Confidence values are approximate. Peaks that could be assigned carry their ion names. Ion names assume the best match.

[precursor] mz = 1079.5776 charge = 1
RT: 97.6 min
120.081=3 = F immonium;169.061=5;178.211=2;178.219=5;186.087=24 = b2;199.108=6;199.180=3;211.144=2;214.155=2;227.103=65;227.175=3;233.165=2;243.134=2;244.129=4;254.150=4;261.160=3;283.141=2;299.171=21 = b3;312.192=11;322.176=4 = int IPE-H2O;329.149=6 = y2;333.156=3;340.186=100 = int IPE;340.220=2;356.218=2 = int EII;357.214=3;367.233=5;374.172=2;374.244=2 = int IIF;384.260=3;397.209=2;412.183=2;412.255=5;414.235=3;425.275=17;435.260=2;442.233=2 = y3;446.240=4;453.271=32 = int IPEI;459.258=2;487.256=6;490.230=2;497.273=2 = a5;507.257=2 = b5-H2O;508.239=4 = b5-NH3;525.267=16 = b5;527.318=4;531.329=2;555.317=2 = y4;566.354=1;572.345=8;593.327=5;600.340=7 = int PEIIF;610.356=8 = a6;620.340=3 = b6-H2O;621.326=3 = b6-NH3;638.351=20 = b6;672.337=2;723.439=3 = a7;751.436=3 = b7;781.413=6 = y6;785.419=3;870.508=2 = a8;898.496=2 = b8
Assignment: GQIPEIIFY
Probability: 65%
Could also be: GQIPELIFY - 35%
Leucine and isoleucine cannot be told apart here.
Precursor neutral mass: 1078.570 Da

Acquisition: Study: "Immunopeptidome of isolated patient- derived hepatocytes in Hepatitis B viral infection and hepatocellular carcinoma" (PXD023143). Sample source (organism): Homo sapiens. Sample conditions: extract: HLA-I bound peptides (immunoprecipitation). There was no protease digestion in this experiment. The peptide ions were fragmented by HCD; the mass spectrometer was Orbitrap Fusion Lumos.